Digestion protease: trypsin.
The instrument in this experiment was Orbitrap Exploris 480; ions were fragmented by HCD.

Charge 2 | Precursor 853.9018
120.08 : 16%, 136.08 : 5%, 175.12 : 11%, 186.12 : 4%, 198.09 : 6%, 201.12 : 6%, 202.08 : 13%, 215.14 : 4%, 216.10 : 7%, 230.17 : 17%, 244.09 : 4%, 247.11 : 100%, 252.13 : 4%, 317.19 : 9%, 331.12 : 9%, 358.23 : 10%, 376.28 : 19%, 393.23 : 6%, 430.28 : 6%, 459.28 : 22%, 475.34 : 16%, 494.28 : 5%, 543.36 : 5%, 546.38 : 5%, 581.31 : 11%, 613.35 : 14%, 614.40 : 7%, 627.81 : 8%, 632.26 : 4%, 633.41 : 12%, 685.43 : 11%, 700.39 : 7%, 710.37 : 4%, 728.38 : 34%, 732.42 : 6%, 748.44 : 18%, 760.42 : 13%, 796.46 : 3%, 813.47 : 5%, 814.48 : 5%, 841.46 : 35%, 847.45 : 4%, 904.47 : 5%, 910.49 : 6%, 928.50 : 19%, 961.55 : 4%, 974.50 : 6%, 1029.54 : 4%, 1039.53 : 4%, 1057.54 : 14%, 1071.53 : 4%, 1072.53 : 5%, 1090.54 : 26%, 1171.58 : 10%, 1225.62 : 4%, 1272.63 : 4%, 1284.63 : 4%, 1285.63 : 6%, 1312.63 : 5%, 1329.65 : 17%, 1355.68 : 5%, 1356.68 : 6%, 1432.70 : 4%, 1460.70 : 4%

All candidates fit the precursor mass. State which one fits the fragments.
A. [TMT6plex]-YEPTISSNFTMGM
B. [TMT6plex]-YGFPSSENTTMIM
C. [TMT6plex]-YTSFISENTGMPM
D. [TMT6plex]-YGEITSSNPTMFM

C
Matching the b and y ions to the spectrum gives 1 for A, 1 for B, 12 for C and 1 for D.

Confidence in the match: very high, 99%
Marked peaks: {"247.11": "y2", "841.46": "b5", "728.38": "b4", "928.50": "b6", "230.17": "intact tag", "1329.65": "b10", "120.08": "immonium F", "1057.54": "b7", "581.31": "b3", "1171.58": "b8", "331.12": "int. SEN", "216.10": "int. NT", "700.39": "a4", "393.23": "b1", "910.49": "b6-H2O", "198.09": "int. NT-H2O", "201.12": "int. IS", "494.28": "b2", "1312.63": "b10-NH3", "813.47": "a5", "136.08": "immonium Y", "1272.63": "b9", "1039.53": "b7-H2O", "710.37": "b4-H2O", "1460.70": "b11", "244.09": "int. EN", "1432.70": "a11", "1029.54": "a7"}